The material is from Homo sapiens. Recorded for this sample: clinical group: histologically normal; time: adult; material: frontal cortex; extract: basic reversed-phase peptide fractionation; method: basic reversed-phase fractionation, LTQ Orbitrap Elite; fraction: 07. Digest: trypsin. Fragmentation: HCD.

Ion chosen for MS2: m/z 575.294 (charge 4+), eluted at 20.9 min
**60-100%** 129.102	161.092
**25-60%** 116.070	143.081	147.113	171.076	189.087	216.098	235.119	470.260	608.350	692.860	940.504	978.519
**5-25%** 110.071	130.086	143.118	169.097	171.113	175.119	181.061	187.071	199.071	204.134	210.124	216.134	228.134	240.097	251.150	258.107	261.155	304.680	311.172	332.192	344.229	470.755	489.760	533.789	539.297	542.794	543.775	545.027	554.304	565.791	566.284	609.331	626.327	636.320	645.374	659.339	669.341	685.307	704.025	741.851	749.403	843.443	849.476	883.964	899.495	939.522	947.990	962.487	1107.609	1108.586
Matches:
1. STSQQ[Deamidated]GEESKKPAPPHPHLNK: 70%
2. STSQ[Deamidated]QGEESKKPAPPHPHLNK: 5%
3. STSQQGEESKKPAPPHPHLN[Deamidated]K: 5%
4. another sequence or form: 20%
From protein: Synapsin-3 (SYN3, O14994) | Residues: 518-538 | Species: Homo sapiens
Interpreted peaks (first sequence): 147.113 y1 | 261.155 y2 | 608.350 y5 | 304.680 y5++ | 939.522 y8 | 470.260 y8++ | 1107.609 y10 | 554.304 y10++ | 947.990 y17++ | 704.025 y19+++ | 189.087 b2 | 129.102 y1-H2O | 130.086 y1-NH3 | 171.076 b2-H2O | 258.107 b3-H2O | 161.092 a2 | 344.229 int SKK | 566.284 int PPHPH | 110.071 imm(H)